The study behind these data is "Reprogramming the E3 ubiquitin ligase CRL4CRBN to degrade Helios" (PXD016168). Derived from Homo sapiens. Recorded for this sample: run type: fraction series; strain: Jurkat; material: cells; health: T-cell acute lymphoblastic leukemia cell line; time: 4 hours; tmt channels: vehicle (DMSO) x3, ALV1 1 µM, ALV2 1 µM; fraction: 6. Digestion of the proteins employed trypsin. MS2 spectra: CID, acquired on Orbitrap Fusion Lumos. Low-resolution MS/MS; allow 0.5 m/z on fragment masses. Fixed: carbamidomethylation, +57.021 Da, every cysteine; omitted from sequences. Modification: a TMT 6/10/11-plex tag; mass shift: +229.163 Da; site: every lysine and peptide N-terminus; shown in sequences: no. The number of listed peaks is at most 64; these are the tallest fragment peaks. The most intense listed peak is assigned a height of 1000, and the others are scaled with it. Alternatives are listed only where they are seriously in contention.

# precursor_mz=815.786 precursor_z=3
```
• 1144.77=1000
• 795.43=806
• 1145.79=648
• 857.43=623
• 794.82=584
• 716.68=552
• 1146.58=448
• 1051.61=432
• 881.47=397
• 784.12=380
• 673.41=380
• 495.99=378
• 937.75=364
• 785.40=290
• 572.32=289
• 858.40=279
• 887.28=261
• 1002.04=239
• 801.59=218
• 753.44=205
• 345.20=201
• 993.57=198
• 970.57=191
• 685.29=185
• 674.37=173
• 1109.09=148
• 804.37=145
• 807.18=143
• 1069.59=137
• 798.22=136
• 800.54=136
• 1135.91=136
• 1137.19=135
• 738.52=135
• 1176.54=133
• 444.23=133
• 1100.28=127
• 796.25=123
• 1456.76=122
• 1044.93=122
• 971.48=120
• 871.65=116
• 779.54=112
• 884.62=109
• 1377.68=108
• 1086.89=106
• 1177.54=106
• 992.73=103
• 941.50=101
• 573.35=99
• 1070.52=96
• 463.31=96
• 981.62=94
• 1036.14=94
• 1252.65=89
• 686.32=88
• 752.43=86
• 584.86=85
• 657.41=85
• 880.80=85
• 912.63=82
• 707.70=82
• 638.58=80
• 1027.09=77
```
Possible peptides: unassigned